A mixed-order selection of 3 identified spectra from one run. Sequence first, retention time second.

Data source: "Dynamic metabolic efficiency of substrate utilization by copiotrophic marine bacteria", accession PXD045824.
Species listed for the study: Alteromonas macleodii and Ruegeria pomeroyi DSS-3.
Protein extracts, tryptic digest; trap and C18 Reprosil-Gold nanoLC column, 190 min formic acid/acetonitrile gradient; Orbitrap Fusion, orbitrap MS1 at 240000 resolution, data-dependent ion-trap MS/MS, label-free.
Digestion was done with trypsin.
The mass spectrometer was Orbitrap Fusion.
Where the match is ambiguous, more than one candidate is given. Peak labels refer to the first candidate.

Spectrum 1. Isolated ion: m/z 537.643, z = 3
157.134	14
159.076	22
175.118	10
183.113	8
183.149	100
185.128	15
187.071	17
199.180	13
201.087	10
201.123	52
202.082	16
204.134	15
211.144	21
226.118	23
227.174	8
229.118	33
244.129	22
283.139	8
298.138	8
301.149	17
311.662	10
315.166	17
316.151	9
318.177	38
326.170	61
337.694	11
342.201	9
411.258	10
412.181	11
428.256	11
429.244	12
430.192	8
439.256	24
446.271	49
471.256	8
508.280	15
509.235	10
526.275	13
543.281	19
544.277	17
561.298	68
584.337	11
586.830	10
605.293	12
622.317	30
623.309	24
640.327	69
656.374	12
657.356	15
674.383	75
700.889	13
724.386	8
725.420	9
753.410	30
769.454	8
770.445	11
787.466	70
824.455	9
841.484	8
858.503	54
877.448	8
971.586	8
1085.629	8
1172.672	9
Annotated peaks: 204.134 -> y2 | 318.177 -> y3 | 446.271 -> y4 | 561.298 -> y5 | 674.383 -> y6 | 337.694 -> y6^2 | 787.466 -> y7 | 858.503 -> y8 | 971.586 -> y9 | 1085.629 -> y10 | 586.830 -> y11^2 | 700.889 -> y13^2 | 211.144 -> b2 | 326.170 -> b3 | 439.256 -> b4 | 640.327 -> b6 | 753.410 -> b7 | 824.455 -> b8 | 301.149 -> y3-17 | 429.244 -> y4-17 | 656.374 -> y6-18 | 657.356 -> y6-17 | 769.454 -> y7-18 | 770.445 -> y7-17 | 841.484 -> y8-17 | 508.280 -> b5-18 | 622.317 -> b6-18 | 623.309 -> b6-17 | 724.386 -> b14-17^2 | 183.149 -> a2 | 411.258 -> a4 | 725.420 -> a7 | 157.134 -> int(LA-28) | 183.113 -> int(LS-18) | 185.128 -> int(LA) | 199.180 -> int(LL-28) | 201.123 -> int(LS) | 202.082 -> int(SN) | 227.174 -> int(LL) | 229.118 -> int(ID) | 244.129 -> int(DK) | 298.138 -> int(DLS-18) | 315.166 -> int(LSN) | 316.151 -> int(DLS) | 342.201 -> int(IDL) | 430.192 -> int(DLSN) | 471.256 -> int(LDKN)
Suggested sequence: PIDLSNLALLDKNGK (confidence 99%)
tR = 114.3 min

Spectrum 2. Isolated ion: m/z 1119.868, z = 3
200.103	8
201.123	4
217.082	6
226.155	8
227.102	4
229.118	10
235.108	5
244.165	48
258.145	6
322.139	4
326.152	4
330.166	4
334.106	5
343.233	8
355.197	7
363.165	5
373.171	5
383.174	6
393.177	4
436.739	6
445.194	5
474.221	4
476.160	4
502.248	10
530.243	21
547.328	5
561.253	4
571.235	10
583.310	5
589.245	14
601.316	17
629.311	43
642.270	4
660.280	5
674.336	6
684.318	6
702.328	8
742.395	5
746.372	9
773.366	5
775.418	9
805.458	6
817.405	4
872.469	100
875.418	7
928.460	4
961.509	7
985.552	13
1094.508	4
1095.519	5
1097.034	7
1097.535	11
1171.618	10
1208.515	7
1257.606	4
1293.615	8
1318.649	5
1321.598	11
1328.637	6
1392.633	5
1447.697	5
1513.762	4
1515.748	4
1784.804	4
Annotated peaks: 244.165 -> y2 | 343.233 -> y3 | 547.328 -> y5 | 775.418 -> y7 | 872.469 -> y8 | 436.739 -> y8^2 | 985.552 -> y9 | 1171.618 -> y11 | 1318.649 -> y12 | 1447.697 -> y13 | 1097.034 -> y19^2 | 1328.637 -> y24^2 | 229.118 -> b2 | 330.166 -> b3 | 445.194 -> b4 | 589.245 -> b6 | 702.328 -> b7 | 773.366 -> b8 | 1094.508 -> b11 | 226.155 -> y2-18 | 571.235 -> b6-18 | 684.318 -> b7-18 | 201.123 -> a2 | 561.253 -> a6 | 674.336 -> a7 | 217.082 -> int(DT) | 227.102 -> int(PE) | 235.108 -> int(YA) | 258.145 -> int(EK) | 322.139 -> int(ASY) | 326.152 -> int(PPM) | 334.106 -> int(EM(ox)G) | 355.197 -> int(PEK) | 373.171 -> int(EKD) | 383.174 -> int(PPMG) | 393.177 -> int(ASYA) | 530.243 -> int(PPMGF) | 583.310 -> int(PEKDL) | 629.311 -> int(PPMGFV) | 746.372 -> int(PEKDLY) | 1095.519 -> b11 isotope | 1097.535 -> y19^2 isotope
Suggested sequence: LDTDSGIASYAAPEKDLYEM(ox)GEIPPMGFVPK (confidence 99%)
tR = 116.0 min

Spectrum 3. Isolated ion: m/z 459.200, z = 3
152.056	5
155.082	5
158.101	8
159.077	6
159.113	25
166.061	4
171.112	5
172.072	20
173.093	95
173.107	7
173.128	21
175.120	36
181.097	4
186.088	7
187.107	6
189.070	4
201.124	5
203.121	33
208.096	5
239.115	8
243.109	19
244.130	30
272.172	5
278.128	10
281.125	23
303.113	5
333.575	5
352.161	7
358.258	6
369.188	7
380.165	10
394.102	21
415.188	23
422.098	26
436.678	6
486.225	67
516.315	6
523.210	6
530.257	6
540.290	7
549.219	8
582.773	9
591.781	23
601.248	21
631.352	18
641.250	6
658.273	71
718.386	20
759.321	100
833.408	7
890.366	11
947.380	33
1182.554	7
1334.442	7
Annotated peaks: 175.120 -> y1 | 278.128 -> y2 | 415.188 -> y3 | 208.096 -> y3^2 | 601.248 -> y5 | 658.273 -> y6 | 759.321 -> y7 | 380.165 -> y7^2 | 947.380 -> y9 | 173.093 -> b2 | 244.130 -> b3 | 486.225 -> b6 | 890.366 -> b10 | 641.250 -> y6-17 | 436.678 -> y8-18^2 | 155.082 -> b2-18 | 159.077 -> int(TG) | 172.072 -> int(NG) | 186.088 -> int(AN) | 189.070 -> int(GM) | 243.109 -> int(ANG) | 303.113 -> int(NGM)
Suggested sequence: TAAANGMTGDAHCR (confidence 99%)
tR = 34.9 min